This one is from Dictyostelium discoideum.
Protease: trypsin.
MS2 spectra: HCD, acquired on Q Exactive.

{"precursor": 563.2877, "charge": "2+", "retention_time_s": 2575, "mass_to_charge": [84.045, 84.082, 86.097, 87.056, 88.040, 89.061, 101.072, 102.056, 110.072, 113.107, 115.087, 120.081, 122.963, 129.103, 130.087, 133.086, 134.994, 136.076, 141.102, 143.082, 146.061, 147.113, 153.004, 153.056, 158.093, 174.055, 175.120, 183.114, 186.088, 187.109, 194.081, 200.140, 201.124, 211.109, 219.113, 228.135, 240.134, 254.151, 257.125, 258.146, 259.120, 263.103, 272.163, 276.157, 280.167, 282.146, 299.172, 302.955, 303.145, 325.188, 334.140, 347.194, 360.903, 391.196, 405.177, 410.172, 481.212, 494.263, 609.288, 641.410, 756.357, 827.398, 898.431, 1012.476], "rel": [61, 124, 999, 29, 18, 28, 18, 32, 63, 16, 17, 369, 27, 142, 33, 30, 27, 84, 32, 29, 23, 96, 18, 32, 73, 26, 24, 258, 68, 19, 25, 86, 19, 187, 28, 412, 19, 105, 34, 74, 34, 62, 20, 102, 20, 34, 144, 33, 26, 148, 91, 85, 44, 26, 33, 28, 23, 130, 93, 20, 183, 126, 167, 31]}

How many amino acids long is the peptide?
10 amino acid residues.

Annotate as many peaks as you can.
y1+ 147.113
y2+ 276.157
y3+ 347.194
y4+ 494.263
y5+ 609.288
y6+ 756.357
y7+ 827.398
y8+ 898.431
y9+ 1012.476
b2+ 228.135
b3+ 299.172
y1-H2O+ 129.103
y1-NH3+ 130.087
y2-H2O+ 258.146
b2-NH3+ 211.109
b3-NH3+ 282.146
a2+ 200.140
int AA-CO 115.087
int AA 143.082
int NA-CO 158.093
int NA 186.088
int AF 219.113
int NAA 257.125
int FD 263.103
int AFD 334.140
int AAFD 405.177
int FDF 410.172
int AFDF 481.212
immonium E-H2O 84.045
immonium K-NH3 84.082
immonium L/I 86.097
immonium N 87.056
immonium D 88.040
immonium E 102.056
immonium F 120.081

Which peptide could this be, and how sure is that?
LNAAFDFAEK
Assignment confidence: 99%

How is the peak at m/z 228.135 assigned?
The ion at m/z 228.135 is b2+, corresponding to the first 2 residues (LN), charge 1+.

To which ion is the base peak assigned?
Peak m/z 86.097 -> immonium L/I: the immonium ion of leucine or isoleucine.

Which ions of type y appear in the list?
y1, y2, y3, y4, y5, y6, y7, y8 and y9.

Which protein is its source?
Cortexillin-1 (ctxA, Q54HG2), residues 185 to 194; it is shared, with other genes numbering 1.